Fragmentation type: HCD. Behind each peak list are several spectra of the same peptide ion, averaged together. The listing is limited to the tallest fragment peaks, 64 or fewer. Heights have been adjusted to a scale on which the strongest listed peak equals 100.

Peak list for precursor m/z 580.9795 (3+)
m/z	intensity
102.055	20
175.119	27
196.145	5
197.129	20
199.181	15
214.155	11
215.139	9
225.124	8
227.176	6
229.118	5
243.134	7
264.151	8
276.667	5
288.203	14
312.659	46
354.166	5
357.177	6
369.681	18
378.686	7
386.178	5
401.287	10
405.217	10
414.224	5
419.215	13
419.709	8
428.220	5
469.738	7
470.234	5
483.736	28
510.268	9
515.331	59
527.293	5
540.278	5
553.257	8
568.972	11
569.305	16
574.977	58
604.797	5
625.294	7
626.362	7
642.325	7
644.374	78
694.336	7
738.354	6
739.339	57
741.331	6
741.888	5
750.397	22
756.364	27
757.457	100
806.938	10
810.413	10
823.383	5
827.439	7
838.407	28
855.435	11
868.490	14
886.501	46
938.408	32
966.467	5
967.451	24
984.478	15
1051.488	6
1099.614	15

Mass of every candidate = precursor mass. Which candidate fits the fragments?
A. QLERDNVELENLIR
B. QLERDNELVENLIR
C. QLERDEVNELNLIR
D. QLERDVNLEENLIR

Answer A: QLERDNVELENLIR. Ion types: b and y; matched: 18 for A, 13 for B, 13 for C and 14 for D.

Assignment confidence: very high
Fragment matches:
102.055	imm E
175.119	y1
199.181	internal LI-CO
214.155	a2
215.139	internal LE-CO
225.124	b2-NH3
227.176	internal LI
229.118	internal VE
243.134	internal LE
264.151	b4^2+
288.203	y2
312.659	b5-H2O^2+
354.166	b3-NH3
357.177	internal LEN
369.681	b6-H2O^2+
378.686	b6^2+
386.178	internal RDN
401.287	y3
419.215	b7-H2O^2+
419.709	b7-NH3^2+
428.220	b7^2+
483.736	b8-H2O^2+
510.268	b4-NH3
515.331	y4
527.293	b4
540.278	b9-H2O^2+
574.977	precursor-H2O^3+
604.797	b10-H2O^2+
625.294	b5-NH3
626.362	y5-H2O
642.325	b5
644.374	y5
738.354	b6-H2O
739.339	b6-NH3
741.888	y12-NH3^2+
750.397	y12^2+
756.364	b6
757.457	y6
806.938	y13^2+
827.439	a7
838.407	b7-NH3
855.435	b7
868.490	y7-H2O
886.501	y7
966.467	b8-H2O
967.451	b8-NH3
984.478	b8
1099.614	y9